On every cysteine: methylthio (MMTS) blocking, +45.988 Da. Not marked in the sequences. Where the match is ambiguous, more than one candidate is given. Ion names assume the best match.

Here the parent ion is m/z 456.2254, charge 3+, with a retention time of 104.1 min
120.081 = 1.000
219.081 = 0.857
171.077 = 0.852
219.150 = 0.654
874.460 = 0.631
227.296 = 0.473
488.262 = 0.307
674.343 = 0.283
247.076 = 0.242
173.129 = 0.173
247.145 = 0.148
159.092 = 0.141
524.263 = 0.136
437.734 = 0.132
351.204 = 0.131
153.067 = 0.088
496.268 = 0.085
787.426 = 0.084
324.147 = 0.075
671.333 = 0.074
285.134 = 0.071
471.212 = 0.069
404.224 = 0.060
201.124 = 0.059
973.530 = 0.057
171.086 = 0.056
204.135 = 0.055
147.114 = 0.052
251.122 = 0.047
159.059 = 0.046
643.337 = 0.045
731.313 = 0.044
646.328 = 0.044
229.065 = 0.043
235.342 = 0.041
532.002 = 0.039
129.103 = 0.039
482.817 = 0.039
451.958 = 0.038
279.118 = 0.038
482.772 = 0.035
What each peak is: y_1 +K = 147.114 | y_2 +G = 204.135 | y_3 +F = 351.204 | y_4 +H = 488.262 | y_5 +W = 674.343 | y_6 +L = 787.426 | y_7 +S = 874.460 | y_7(2+) = 437.734 | y_8 +V = 973.530 | b_2 +DM = 247.076 | y_1-H2O = 129.103 | b_2-H2O = 229.065 | a_2 = 219.081 | int(SL-CO) = 173.129 | int(SL) = 201.124 | int(FV-CO) = 219.150 | int(FV) = 247.145 | int(MF-CO) = 251.122 | int(MF) = 279.118 | int(HF) = 285.134 | int(WH) = 324.147 | int(WHF) = 471.212 | int(SLWH) = 524.263 | F immonium = 120.081 | W immonium = 159.092
Plausible peptides:
* DMFVSLWHFGK (secure, 99%)
Modified residues: none; Chemical formula: C66H91N15O15S; Theoretical neutral mass: 1365.6540 Da; Share of listed intensity explained: 73%; Bonds covered: 9 of 10; Neutral mass: 1365.654 Da; Residues whose order the peaks leave open: D1-M2

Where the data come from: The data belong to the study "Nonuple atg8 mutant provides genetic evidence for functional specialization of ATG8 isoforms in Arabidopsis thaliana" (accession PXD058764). The origin of the sample is Arabidopsis thaliana. Experimental condition: strain: Col-0; material: seedlings, 7-day-old; extract: streptavidin pull-down of biotinylated proteins, on-bead trypsin digest. Peptides were produced with trypsin as the protease. MS/MS on Orbitrap Exploris 480, fragmentation by HCD.